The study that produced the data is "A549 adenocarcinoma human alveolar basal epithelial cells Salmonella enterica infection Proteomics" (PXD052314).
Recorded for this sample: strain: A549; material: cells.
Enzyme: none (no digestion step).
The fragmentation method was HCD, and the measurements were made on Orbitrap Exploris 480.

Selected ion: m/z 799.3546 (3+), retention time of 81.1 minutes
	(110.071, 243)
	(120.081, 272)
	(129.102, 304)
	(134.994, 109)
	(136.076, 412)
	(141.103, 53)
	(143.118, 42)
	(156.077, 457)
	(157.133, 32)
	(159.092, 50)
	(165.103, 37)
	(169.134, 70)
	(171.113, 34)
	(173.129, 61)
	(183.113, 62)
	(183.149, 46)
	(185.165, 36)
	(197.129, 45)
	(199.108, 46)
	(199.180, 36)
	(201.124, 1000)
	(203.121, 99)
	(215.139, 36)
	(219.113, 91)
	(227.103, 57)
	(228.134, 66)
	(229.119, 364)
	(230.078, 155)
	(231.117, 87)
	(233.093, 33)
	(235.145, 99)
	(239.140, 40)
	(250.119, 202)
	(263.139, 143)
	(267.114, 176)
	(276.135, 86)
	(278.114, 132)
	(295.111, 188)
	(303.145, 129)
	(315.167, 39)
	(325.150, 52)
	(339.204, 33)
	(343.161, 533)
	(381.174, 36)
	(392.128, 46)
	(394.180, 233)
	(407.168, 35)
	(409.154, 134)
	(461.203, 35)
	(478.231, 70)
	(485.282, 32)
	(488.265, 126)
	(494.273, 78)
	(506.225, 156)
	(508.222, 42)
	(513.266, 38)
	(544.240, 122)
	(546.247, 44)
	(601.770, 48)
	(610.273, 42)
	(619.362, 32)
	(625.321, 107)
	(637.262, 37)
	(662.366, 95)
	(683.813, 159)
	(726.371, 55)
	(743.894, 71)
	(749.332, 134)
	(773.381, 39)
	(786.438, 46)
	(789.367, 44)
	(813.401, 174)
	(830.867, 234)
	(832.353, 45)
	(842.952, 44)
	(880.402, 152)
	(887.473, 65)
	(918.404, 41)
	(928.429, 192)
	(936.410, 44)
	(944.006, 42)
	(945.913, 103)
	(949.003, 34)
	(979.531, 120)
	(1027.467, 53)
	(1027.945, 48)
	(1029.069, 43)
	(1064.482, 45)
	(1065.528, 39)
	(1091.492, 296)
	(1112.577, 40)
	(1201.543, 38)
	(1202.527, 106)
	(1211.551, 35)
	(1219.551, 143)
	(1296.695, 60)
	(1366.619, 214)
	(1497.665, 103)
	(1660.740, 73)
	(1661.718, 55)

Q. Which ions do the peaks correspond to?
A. y1 = 156.08, y2 = 303.15, y4 = 488.27, y5 = 625.32, y6 = 726.37, y7 = 813.40, y8 = 928.43, y9 = 1091.49, y9(2+) = 546.25, y10 = 1219.55, y10(2+) = 610.27, y11 = 1366.62, y11(2+) = 683.81, y12 = 1497.67, y12(2+) = 749.33, y13(2+) = 830.87, y14(2+) = 880.40, y15(2+) = 945.91, b2 = 229.12, b3 = 343.16, b4 = 506.23, b5 = 637.26, y10-H2O = 1201.54, y10-NH3 = 1202.53, y10-NH3(2+) = 601.77, b3-H2O = 325.15, a2 = 201.12, a3 = 315.17, a4 = 478.23, internal MV-CO = 203.12, internal LN = 228.13, internal MV = 231.12, internal VY-CO = 235.15, internal NY-CO = 250.12, internal VY = 263.14, internal FQ = 276.14, internal NY = 278.11, internal YM = 295.11, internal YMV = 394.18, internal NYM = 409.15, internal NYMV = 508.22, Imm-H = 110.07, Imm-F = 120.08, Imm-Y = 136.08

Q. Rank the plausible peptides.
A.
#1 DLNYMVYMFQYDSTHGKFH (0.99)

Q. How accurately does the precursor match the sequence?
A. With a calculated m/z of 799.3540, the error comes to +0.7 ppm.

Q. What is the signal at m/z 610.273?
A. The m/z 610.273 peak is y10(2+), meaning the last 10 residues (QYDSTHGKFH), charge 2+.

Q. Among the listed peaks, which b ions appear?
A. b2, b3, b4 and b5.

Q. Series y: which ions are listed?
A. y1, y2, y4, y5, y6, y7, y8, y9, y10, y11, y12, y13, y14 and y15.